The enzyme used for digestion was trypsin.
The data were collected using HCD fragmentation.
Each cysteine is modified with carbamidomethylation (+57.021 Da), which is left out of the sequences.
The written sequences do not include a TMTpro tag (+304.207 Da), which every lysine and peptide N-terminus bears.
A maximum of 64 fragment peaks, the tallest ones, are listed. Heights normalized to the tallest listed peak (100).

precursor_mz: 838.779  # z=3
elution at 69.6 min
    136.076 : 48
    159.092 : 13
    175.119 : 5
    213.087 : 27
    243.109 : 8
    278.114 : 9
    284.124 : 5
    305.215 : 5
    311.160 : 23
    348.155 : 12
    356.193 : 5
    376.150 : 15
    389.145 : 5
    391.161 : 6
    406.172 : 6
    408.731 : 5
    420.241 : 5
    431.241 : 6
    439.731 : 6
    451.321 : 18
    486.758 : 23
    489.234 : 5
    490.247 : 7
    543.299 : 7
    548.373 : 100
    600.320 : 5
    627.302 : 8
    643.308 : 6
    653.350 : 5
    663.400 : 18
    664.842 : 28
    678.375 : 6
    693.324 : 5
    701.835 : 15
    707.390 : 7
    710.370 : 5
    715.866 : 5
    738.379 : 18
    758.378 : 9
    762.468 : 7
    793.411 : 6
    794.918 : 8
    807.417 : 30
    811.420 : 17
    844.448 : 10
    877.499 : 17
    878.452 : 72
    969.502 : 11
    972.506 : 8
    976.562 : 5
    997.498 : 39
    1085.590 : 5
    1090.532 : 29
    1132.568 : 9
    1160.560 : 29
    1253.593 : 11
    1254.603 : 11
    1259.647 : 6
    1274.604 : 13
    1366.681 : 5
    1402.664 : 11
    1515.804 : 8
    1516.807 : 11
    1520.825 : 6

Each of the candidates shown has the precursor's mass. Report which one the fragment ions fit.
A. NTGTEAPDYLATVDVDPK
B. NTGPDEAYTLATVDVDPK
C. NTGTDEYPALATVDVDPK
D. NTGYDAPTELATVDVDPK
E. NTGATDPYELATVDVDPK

A

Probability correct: 0.99
Assigned peaks: 451.321 = y1 +K; 548.373 = y2 +P; 663.400 = y3 +D; 762.468 = y4 +V; 877.499 = y5 +D; 976.562 = y6 +V; 969.502 = y15²⁺; 678.375 = b4; 807.417 = b5 +E; 878.452 = b6 +A; 1090.532 = b8 +PD; 1253.593 = b9 +Y; 1366.681 = b10 +L; 213.087 = int. PD; 284.124 = int. APD; 376.150 = int. PDY; 489.234 = int. PDYL; 136.076 = Y immonium; 305.215 = whole tag; 1254.603 = b9 isotope